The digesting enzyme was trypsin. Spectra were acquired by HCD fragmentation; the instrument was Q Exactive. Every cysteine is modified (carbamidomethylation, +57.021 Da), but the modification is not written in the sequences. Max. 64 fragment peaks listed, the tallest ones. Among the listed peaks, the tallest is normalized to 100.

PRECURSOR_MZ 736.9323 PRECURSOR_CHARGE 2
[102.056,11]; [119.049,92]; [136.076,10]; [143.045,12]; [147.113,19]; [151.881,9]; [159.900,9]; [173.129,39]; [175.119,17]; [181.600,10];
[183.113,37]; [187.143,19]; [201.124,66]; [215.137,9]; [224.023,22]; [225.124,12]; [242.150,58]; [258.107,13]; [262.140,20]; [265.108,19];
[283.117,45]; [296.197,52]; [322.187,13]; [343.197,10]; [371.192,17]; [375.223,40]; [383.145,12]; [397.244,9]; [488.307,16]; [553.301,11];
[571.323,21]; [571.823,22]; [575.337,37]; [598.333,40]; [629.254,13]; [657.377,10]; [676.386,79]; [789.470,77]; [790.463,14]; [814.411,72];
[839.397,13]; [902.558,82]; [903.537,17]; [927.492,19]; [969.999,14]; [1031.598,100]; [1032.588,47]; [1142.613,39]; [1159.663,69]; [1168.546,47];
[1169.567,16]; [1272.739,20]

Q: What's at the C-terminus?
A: K (lysine).

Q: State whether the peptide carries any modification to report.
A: Nope.

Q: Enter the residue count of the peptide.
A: Residue count: 13.

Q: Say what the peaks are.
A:
y1 +K 147.11
y2 +D 262.14
y3 +L 375.22
y4 +L 488.31
y5 +S 575.34
y6 +T 676.39
y7 +I 789.47
y8 +L 902.56
y9 +E 1031.60
y10 +Q 1159.66
y11 +I 1272.74
b2 +VT 201.12
y10-18^2 571.32
y10-17^2 571.82
b2-18 183.11
b3-18 296.20
b5-18 553.30
a2 173.13
TI-28 internal 187.14
TI internal 215.14
IQ internal 242.15
QE internal 258.11
TIQ internal 343.20
IQE internal 371.19
imm E 102.06

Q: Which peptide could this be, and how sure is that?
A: VTIQELITSLLDK
ID confidence: 99%